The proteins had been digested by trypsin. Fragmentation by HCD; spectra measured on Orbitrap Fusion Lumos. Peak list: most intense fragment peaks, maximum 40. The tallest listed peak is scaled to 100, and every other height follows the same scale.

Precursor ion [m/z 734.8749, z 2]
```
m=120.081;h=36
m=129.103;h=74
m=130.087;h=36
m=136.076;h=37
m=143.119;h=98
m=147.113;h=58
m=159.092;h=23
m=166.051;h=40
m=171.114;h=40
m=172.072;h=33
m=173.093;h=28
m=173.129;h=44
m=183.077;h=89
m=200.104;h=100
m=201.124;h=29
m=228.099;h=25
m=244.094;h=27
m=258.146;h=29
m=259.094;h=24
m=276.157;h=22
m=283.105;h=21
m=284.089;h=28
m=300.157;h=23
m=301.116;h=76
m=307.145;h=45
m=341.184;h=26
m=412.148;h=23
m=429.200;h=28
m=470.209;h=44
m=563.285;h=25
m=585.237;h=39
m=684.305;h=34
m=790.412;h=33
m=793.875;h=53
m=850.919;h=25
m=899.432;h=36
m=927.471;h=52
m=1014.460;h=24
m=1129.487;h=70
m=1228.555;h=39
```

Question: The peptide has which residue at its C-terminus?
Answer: Lysine (K).

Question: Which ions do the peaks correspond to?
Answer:
mz,ion
147.113,y1+
276.157,y2+
563.285,y4+
790.412,y6+
927.471,y7+
171.114,b2+
300.157,b3+
429.200,b4+
129.103,y1-H2O+
130.087,y1-NH3+
258.146,y2-H2O+
143.119,a2+
159.092,W immonium

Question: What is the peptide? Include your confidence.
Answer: GIEEIHNITWEK
Confidence: 99%
Further peaks fit a co-eluting peptide: AQGNEIGTSLVDDSKVDYC[Carbamidomethyl]K (3+), giving b2+ 200.104, y2+ 307.145, y3+ 470.209, y4+ 585.237, y5+ 684.305, y7+ 899.432, y8+ 1014.460, y9+ 1129.487, y10+ 1228.555